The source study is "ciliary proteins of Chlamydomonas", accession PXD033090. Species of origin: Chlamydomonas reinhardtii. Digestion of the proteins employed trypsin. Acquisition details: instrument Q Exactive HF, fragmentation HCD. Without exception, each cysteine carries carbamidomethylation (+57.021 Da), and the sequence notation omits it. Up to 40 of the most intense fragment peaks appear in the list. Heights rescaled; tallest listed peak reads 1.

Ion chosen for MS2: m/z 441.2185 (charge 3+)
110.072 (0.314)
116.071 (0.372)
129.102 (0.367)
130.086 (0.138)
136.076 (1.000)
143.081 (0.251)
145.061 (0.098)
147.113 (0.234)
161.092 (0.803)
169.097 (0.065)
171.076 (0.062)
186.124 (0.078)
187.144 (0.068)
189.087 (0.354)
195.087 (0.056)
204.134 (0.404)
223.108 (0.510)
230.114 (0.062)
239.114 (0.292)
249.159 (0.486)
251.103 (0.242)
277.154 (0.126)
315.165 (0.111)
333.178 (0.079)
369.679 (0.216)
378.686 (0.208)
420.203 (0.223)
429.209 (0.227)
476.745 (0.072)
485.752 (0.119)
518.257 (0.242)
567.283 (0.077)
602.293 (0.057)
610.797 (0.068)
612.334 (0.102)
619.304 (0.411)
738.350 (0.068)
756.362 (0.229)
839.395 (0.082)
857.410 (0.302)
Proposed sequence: TSYITHTGQEGK, probability 99%
Modified residues: none; Precursor error: +2.0 ppm; Backbone bonds with an ion: 10 of 11; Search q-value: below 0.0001; Organism: Chlamydomonas reinhardtii; Order not shown by the fragments: G8-Q9
Peak assignments:
110.072: immonium H
129.102: y1-H2O
130.086: y1-NH3
136.076: immonium Y
147.113: y1
161.092: a2
171.076: b2-H2O
186.124: y2-H2O
189.087: b2
204.134: y2
223.108: internal SY-CO
239.114: internal TH
249.159: internal YI-CO
251.103: internal SY
277.154: internal YI
315.165: y3-H2O
333.178: y3
369.679: y7-H2O++
378.686: y7++
420.203: y8-H2O++
429.209: y8++
476.745: y9-H2O++
485.752: y9++
518.257: y5
567.283: y10++
610.797: y11++
619.304: y6
738.350: y7-H2O
756.362: y7
839.395: y8-H2O
857.410: y8